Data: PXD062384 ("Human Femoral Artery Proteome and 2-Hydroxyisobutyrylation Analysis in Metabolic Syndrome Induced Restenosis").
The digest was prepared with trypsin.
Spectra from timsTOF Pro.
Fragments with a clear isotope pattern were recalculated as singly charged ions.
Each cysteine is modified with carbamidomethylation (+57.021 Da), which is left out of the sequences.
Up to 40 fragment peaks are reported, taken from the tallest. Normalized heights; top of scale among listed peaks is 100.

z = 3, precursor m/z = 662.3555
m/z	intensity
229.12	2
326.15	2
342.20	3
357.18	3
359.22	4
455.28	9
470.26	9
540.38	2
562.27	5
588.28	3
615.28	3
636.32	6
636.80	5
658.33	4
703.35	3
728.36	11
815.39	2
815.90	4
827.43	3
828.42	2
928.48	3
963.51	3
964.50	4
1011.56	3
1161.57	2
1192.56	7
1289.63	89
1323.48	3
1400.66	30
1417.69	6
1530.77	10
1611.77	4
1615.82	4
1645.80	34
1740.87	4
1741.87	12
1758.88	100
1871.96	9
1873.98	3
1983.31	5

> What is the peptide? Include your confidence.
IILDIQPGGNHVIEDSHK
Probability correct: 0.99

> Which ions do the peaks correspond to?
229.12 is internal LD; 326.15 is internal PGGN; 342.20 is internal ILD; 357.18 is internal DIQ; 455.28 is b4; 562.27 is internal PGGNHV; 588.28 is y11-NH3^2+; 615.28 is y5; 636.32 is y12-H2O^2+; 636.80 is y12-NH3^2+; 728.36 is y6; 827.43 is y7; 964.50 is y8; 1192.56 is y11; 1289.63 is y12; 1400.66 is y13-NH3; 1417.69 is y13; 1530.77 is y14; 1645.80 is y15; 1740.87 is y16-H2O; 1741.87 is y16-NH3; 1758.88 is y16; 1871.96 is y17

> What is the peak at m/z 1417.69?
Identity of m/z 1417.69: y13 - the last 13 residues (QPGGNHVIEDSHK), charge 1+.

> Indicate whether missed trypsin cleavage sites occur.
No missed sites.

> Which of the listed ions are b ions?
b4.

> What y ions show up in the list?
y5, y6, y7, y8, y11, y12, y13, y14, y15, y16 and y17.